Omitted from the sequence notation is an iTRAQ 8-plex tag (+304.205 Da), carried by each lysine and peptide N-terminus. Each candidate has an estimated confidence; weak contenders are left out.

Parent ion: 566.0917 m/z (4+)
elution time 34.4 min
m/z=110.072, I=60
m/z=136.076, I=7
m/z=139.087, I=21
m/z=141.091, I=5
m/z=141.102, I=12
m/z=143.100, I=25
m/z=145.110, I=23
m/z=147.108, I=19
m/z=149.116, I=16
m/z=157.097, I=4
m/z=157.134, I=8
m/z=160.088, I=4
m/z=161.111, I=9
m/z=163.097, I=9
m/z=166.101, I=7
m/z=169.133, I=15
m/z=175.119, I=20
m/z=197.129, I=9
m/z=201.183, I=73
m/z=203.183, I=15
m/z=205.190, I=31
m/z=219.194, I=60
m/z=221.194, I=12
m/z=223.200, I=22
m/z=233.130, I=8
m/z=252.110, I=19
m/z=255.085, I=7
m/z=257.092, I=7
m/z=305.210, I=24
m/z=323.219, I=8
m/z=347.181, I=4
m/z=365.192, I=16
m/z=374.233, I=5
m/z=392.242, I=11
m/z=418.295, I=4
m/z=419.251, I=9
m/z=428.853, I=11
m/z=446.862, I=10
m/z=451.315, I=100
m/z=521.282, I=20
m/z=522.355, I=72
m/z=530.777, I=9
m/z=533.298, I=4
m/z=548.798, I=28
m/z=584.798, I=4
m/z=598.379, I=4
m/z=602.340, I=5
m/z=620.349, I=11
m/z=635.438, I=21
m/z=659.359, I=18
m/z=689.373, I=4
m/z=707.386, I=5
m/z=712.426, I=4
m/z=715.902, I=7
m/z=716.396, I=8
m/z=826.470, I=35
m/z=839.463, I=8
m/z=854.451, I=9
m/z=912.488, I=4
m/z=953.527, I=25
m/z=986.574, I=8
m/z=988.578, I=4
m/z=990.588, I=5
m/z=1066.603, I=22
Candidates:
- SEVSFVIHNLPVLAK (0.99)
Calculated monoisotopic mass: 2260.3405 Da; Precursor mass error: -1.2 ppm; Explained intensity: 40%; Backbone bonds with an ion: 13 of 14; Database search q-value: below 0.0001; Protein's organism: Acanthochromis polyacanthus; Measured neutral mass: 2260.338 Da; Stretches of unproven order: P11-V12
Annotated peaks: 451.315 y1, 522.355 y2, 635.438 y3, 598.379 y8(2+), 392.242 b1, 521.282 b2, 620.349 b3, 707.386 b4, 854.451 b5, 953.527 b6, 1066.603 b7, 602.340 b8(2+), 659.359 b9(2+), 715.902 b10(2+), 689.373 b4-H2O, 365.192 internal IHN, 110.072 imm H, 305.210 whole tag

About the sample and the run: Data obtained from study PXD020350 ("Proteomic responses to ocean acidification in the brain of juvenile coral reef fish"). Species: Acanthochromis polyacanthus. Recorded for this sample: material: whole brain; time: juvenile, 5 weeks old; extract: protein, tryptic peptides, SCX fractionated; mixed channels: control and elevated CO2 (short-term, long-term, inter-generational) for sensitive and tolerant parental phenotypes. Protein digestion was performed with trypsin. Instrument = Q Exactive HF.